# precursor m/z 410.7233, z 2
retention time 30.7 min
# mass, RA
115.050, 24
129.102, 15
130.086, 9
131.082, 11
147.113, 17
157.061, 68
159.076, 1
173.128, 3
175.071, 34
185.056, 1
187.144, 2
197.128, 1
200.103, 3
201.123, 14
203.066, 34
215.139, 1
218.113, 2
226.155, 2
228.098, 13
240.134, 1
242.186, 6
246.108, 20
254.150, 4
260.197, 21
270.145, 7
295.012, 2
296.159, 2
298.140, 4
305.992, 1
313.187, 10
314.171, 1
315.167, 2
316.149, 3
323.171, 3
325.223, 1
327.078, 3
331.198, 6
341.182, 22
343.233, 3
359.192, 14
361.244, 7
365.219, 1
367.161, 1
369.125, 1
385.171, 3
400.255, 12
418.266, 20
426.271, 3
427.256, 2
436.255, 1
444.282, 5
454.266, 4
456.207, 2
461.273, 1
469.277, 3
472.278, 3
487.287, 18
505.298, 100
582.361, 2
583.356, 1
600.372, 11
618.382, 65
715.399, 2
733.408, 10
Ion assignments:
147.113: y1
260.197: y2
361.244: y3
418.266: y4
505.298: y5
618.382: y6
733.408: y7
203.066: b2
316.149: b3
129.102: y1-H2O
130.086: y1-NH3
242.186: y2-H2O
343.233: y3-H2O
400.255: y4-H2O
201.123: y4-NH3²⁺
487.287: y5-H2O
600.372: y6-H2O
715.399: y7-H2O
185.056: b2-H2O
298.140: b3-H2O
385.171: b4-H2O
175.071: a2
131.082: int(GT-CO)
159.076: int(GT)
187.144: int(TL-CO)
197.128: int(TL-H2O)
215.139: int(TL)
228.098: int(SGT-H2O)
246.108: int(SGT)
359.192: int(ISGT)
Hits:
#1 SDISGTLK - near certain
Precursor neutral mass: 819.432 Da

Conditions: The analysed material came from Homo sapiens. Acquired with HCD fragmentation.